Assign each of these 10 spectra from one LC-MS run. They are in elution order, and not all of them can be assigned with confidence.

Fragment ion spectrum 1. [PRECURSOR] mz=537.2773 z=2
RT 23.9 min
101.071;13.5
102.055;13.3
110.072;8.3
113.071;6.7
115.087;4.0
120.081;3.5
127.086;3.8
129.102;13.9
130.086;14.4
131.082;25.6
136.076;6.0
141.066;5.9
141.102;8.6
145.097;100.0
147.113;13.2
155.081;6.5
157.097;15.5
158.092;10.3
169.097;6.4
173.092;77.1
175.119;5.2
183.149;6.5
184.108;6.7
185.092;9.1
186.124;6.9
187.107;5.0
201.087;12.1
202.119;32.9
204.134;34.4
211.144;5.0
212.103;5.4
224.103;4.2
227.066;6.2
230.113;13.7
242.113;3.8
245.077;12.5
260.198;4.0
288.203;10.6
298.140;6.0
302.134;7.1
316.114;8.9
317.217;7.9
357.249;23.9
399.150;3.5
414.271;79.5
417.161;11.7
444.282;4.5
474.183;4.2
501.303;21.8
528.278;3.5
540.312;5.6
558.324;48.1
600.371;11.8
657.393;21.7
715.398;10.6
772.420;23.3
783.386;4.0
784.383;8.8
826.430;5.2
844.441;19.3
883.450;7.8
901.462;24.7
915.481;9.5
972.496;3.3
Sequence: TAEDVGSPLK[Carbamidomethyl]
Posterior probability: 0.60
Also possible: none close
Measured neutral mass: 1072.540 Da
Peaks accounted for:
ion	m/z
y1+	204.134
y2+	317.217
y3+	414.271
y4+	501.303
y5+	558.324
y6+	657.393
y7+	772.420
y8+	901.462
y9+	972.496
b2+	173.092
b3+	302.134
b4+	417.161
y1-H2O+	186.124
y1-NH3+	187.107
y5-H2O+	540.312
y8-H2O+	883.450
b2-H2O+	155.081
b4-H2O+	399.150
a2+	145.097
internal VG-CO	129.102
internal VG	157.097
internal PL-CO	183.149
internal SP	185.092
internal AE	201.087
internal PL	211.144
internal GSP-H2O	224.103
internal ED-H2O	227.066
internal GSP	242.113
internal ED	245.077
internal AED	316.114
immonium E	102.055

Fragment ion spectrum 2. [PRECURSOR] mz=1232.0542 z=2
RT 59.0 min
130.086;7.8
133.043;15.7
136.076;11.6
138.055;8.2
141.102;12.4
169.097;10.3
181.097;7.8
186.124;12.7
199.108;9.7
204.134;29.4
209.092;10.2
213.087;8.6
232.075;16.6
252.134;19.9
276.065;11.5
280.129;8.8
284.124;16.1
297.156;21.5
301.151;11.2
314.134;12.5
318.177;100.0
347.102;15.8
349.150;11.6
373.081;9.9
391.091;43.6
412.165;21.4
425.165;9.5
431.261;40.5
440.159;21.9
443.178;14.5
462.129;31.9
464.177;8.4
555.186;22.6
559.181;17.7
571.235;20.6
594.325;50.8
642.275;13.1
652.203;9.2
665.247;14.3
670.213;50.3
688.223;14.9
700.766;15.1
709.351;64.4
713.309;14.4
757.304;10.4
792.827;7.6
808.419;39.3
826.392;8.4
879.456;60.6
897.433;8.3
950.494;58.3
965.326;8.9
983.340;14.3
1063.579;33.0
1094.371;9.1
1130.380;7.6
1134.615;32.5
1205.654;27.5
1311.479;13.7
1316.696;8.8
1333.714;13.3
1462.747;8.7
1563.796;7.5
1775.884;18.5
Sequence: no confident match
Measured neutral mass: 2462.094 Da

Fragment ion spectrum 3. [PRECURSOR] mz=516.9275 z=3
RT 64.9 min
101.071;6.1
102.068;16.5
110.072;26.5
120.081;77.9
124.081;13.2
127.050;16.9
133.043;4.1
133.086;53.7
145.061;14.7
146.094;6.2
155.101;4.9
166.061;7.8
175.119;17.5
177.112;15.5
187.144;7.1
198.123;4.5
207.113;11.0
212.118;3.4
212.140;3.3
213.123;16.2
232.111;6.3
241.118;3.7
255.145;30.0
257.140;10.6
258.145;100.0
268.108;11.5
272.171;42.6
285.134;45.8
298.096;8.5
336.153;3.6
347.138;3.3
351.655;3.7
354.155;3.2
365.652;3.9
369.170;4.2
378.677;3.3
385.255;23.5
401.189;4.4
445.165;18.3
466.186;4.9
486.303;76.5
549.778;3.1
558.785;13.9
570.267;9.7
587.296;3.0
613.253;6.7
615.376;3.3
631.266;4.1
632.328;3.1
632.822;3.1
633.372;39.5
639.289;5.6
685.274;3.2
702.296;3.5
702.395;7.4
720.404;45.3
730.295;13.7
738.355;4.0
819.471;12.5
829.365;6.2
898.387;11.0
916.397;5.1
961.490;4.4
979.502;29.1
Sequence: [Carbamidomethyl]-DLFHC[Carbamidomethyl]VSFTLPR
Posterior probability: 0.50
Also possible: D[Carbamidomethyl]LFHC[Carbamidomethyl]VSFTLPR (prob. 0.15); DLFH[Carbamidomethyl]C[Carbamidomethyl]VSFTLPR (prob. 0.05)
Too few site-determining ions to place the modification firmly.
Measured neutral mass: 1547.761 Da
Peaks accounted for (first sequence):
ion	m/z
y1+	175.119
y2+	272.171
y3+	385.255
y4+	486.303
y5+	633.372
y6+	720.404
y7+	819.471
y8+	979.502
y9++	558.785
b4+	570.267
b5+	730.295
b5++	365.652
b6+	829.365
b7+	916.397
y2-NH3+	255.145
y6-H2O+	702.395
y8-H2O+	961.490
y9-H2O++	549.778
b7-H2O+	898.387
a1+	145.061
a2+	258.145
internal FH-CO	257.140
internal FH	285.134
internal HC[Carbamidomethyl]	298.096
internal SFT	336.153
internal C[Carbamidomethyl]VS	347.138
internal FHC[Carbamidomethyl]	445.165
immonium H	110.072
immonium F	120.081
immonium C(cam)	133.043

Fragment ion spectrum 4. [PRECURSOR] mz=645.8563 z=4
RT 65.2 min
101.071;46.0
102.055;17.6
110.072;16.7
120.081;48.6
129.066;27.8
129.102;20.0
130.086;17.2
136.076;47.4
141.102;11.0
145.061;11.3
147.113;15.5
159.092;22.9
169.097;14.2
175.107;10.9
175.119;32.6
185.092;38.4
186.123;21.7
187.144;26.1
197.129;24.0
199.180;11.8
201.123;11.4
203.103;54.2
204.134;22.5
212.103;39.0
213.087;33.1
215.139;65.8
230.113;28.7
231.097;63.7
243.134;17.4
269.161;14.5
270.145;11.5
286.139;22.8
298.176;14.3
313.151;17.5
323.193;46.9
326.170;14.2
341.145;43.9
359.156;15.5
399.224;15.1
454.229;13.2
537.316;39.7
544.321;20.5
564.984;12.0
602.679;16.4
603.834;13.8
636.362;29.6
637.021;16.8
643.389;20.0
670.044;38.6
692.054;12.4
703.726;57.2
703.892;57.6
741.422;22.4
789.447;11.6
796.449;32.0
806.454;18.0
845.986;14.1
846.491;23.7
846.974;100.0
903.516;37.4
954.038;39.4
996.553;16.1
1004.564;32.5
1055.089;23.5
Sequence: GATEITTTITK[Carbamidomethyl]LSFVTVDSNLRR
Posterior probability: 0.90
Also possible: none close
Backbone bonds with an ion: 13 of 22
Species: Bos taurus
Measured neutral mass: 2579.396 Da
Peaks accounted for:
ion	m/z
y1+	175.119
y5++	323.193
y10++	603.834
y12++	703.892
y13++	796.449
y14++	846.974
y14+++	564.984
y15++	903.516
y15+++	602.679
y16++	954.038
y16+++	636.362
y17++	1004.564
y17+++	670.044
y18++	1055.089
y18+++	703.726
y19+++	741.422
b2+	129.066
b3+	230.113
b4+	359.156
b3-H2O+	212.103
b4-H2O+	341.145
b5-H2O+	454.229
a2+	101.071
internal TT-CO	175.107
internal TT-H2O	185.092
internal IT-CO	187.144
internal IT-H2O	197.129
internal LS	201.123
internal TT	203.103
internal TE-H2O	213.087
internal IT	215.139
internal TE	231.097
internal EI	243.134
immonium E	102.055
immonium F	120.081

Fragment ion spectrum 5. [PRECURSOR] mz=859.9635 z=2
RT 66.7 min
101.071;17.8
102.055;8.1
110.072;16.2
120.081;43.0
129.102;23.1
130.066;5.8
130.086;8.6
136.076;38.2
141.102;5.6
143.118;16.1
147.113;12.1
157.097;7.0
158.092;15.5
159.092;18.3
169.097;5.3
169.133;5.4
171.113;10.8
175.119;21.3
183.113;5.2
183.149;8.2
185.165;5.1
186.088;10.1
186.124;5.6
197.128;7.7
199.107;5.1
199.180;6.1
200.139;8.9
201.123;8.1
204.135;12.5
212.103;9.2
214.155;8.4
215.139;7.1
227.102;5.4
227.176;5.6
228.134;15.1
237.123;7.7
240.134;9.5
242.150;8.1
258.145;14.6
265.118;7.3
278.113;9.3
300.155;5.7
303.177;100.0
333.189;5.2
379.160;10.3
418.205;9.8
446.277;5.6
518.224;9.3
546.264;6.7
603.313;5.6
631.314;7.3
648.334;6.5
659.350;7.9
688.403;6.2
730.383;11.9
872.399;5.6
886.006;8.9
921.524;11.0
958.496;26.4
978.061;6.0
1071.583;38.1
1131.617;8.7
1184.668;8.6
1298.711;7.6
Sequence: GVTYNIIVEALQN[Deamidated]QR
Posterior probability: 0.90
Also possible: none close
Backbone bonds with an ion: 12 of 14
Species: Mus musculus
Measured neutral mass: 1717.912 Da
Peaks accounted for:
ion	m/z
y1+	175.119
y2+	303.177
y3+	418.205
y4+	546.264
y5+	659.350
y6+	730.383
y8+	958.496
y9+	1071.583
y10+	1184.668
y11+	1298.711
b2+	157.097
b3+	258.145
b6+	648.334
y1-NH3+	158.092
b3-H2O+	240.134
b5-NH3+	518.224
b6-NH3+	631.314
a2+	129.102
internal VT-H2O	183.113
internal II-CO	199.180
internal NI-CO	200.139
internal VT	201.123
internal LQ-CO	214.155
internal II	227.176
internal NI	228.134
internal TY-CO	237.123
internal LQ	242.150
internal TY	265.118
internal YN	278.113
internal VEA	300.155
internal TYN	379.160
immonium Q	101.071
immonium E	102.055
immonium Y	136.076

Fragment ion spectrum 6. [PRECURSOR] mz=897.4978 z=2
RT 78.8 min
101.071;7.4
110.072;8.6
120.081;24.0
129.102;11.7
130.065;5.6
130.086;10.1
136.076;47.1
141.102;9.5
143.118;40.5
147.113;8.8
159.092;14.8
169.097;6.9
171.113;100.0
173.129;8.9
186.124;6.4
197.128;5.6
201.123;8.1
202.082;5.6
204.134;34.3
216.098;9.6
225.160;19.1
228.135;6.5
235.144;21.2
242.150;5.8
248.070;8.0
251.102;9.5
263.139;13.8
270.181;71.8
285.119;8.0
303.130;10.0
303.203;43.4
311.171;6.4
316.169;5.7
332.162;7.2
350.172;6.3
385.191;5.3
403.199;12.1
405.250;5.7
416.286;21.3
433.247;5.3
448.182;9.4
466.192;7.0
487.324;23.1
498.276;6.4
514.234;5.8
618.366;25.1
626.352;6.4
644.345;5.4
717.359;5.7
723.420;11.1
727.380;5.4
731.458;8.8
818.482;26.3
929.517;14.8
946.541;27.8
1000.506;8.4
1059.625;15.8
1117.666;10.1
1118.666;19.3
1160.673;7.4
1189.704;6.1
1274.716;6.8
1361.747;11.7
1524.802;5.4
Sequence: unassigned
Measured neutral mass: 1792.981 Da

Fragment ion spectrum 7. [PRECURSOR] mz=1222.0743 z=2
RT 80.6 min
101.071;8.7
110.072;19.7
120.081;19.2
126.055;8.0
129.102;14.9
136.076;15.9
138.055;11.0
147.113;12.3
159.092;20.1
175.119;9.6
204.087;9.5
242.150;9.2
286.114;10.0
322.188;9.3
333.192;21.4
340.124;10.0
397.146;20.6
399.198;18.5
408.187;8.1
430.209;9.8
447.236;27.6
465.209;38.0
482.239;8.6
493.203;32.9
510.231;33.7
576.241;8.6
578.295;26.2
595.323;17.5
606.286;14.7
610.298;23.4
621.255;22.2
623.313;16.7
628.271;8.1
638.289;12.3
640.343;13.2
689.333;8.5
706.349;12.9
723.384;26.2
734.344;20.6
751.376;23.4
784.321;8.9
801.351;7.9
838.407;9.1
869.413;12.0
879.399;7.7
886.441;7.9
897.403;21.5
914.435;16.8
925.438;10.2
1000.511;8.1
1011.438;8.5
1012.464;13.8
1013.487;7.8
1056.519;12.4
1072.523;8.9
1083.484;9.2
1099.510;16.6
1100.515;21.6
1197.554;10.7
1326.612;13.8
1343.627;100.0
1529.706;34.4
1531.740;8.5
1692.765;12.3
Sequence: LGGNGQ[Ammonia-loss]LQYWPFSSSDLYNWK
Posterior probability: 0.55
Also possible: LGGN[Ammonia-loss]GQLQYWPFSSSDLYNWK (prob. 0.15)
Too few site-determining ions to place the modification firmly.
Measured neutral mass: 2442.134 Da
Peaks accounted for (first sequence):
ion	m/z
y1+	147.113
y2+	333.192
y3+	447.236
y4+	610.298
y5+	723.384
y6+	838.407
y7+	925.438
y8+	1012.464
y9+	1099.510
y11+	1343.627
y12+	1529.706
y13+	1692.765
b5+	399.198
b6+	510.231
b7+	623.313
b8+	751.376
b9+	914.435
b10+	1100.515
b11+	1197.554
y1-H2O+	129.102
y3-NH3+	430.209
y5-NH3+	706.349
b6-NH3+	493.203
b7-NH3+	606.286
b8-NH3+	734.344
b9-NH3+	897.403
b10-NH3+	1083.484
b12-H2O+	1326.612
a6+	482.239
a7+	595.323
a9+	886.441
a10+	1072.523
internal LQ	242.150
internal GGNG	286.114
internal GNGQ[Ammonia-loss]	340.124
internal PFSSSD	621.255
immonium Q	101.071
immonium F	120.081
immonium Y	136.076
immonium W	159.092

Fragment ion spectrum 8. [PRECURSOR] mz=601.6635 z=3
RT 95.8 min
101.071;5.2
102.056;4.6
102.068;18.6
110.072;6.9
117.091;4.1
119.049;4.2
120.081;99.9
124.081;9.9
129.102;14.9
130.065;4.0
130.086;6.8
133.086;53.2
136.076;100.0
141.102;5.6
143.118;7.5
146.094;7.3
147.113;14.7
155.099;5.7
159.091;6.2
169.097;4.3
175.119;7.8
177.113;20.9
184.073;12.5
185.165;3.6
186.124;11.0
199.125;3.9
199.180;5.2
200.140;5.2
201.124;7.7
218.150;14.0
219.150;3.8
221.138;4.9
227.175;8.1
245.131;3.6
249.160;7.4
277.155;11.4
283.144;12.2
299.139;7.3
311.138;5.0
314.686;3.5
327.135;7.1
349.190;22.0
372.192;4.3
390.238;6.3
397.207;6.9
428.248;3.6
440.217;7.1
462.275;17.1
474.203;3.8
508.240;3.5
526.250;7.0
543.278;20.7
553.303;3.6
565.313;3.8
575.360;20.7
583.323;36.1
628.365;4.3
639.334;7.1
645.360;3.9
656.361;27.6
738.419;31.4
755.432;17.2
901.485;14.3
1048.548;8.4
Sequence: [Carbamidomethyl]-DLKELVFYYLIMAK
Posterior probability: 0.60
Also possible: DLK[Carbamidomethyl]ELVFYYLIMAK (prob. 0.10)
Too few site-determining ions to place the modification firmly.
Measured neutral mass: 1801.969 Da
Peaks accounted for (first sequence):
ion	m/z
y1+	147.113
y2+	218.150
y3+	349.190
y4+	462.275
y5+	575.360
y6+	738.419
y7+	901.485
y8+	1048.548
b4+	543.278
b5+	656.361
b6+	755.432
y1-H2O+	129.102
y1-NH3+	130.086
y2-H2O+	200.140
y2-NH3+	201.124
b3-NH3+	397.207
b4-NH3+	526.250
b5-NH3+	639.334
a5+	628.365
internal LI-CO	199.180
internal LI	227.175
internal IM	245.131
internal YL-CO	249.160
internal YL	277.155
internal FY-CO	283.144
internal YY-CO	299.139
internal FY	311.138
internal YY	327.135
internal YLI	390.238
internal YYL	440.217
internal FYY	474.203
internal YYLI	553.303
immonium E	102.056
immonium F	120.081
immonium Y	136.076

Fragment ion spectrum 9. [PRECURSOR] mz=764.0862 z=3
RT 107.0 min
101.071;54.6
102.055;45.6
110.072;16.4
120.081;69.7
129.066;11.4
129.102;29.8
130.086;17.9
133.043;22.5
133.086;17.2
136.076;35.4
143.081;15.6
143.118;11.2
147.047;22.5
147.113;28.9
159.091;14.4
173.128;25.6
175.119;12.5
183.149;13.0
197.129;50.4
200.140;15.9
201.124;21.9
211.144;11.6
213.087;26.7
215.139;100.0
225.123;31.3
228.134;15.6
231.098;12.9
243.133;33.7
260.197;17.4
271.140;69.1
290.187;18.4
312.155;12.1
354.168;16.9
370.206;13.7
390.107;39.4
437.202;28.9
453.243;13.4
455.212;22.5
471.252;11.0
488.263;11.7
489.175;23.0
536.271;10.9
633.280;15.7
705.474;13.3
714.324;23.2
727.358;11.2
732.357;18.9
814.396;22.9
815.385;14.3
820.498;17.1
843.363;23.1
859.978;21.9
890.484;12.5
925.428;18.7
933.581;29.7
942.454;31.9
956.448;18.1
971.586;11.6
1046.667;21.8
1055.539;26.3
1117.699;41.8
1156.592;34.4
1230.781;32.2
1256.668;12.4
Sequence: ELETVC[Carbamidomethyl]NDVLALLDK[Carbamidomethyl]FLIK
Posterior probability: 0.65
Also possible: none close
Measured neutral mass: 2289.237 Da
Peaks accounted for:
ion	m/z
y1+	147.113
y2+	260.197
y5+	705.474
y6+	820.498
y7+	933.581
y8+	1046.667
y9+	1117.699
y10+	1230.781
y14++	859.978
b2+	243.133
y1-H2O+	129.102
y1-NH3+	130.086
b2-H2O+	225.123
b3-H2O+	354.168
b4-H2O+	455.212
b6-H2O+	714.324
a1+	102.055
a2+	215.139
internal C[Carbamidomethyl]ND	390.107
internal VC[Carbamidomethyl]ND	489.175
immonium F	120.081
immonium C(cam)	133.043

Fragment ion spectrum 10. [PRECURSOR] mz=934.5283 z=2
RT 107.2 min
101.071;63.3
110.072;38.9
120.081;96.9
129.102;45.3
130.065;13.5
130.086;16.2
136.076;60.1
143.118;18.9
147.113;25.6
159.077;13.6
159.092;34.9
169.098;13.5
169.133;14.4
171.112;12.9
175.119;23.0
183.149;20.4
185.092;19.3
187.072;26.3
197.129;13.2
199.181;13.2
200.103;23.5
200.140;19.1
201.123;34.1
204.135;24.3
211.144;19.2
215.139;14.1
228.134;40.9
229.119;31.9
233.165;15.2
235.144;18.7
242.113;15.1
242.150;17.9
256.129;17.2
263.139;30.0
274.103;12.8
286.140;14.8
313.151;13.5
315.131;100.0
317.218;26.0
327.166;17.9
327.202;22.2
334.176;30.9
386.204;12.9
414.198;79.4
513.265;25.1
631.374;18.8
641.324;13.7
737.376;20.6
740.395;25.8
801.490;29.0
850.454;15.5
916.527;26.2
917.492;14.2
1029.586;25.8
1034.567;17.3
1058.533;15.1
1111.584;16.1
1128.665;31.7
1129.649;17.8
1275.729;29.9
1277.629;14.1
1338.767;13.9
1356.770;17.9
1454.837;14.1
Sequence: unknown
Measured neutral mass: 1867.042 Da

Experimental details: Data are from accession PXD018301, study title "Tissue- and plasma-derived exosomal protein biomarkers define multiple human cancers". The study's record names Homo sapiens and Mus musculus. Experimental condition: strain: 4T1 (breast cancer cell line); material: exosomes from cell culture supernatant; extract: sequential ultracentrifugation, tryptic digest. Digested with trypsin. Tandem mass spectra were obtained by HCD.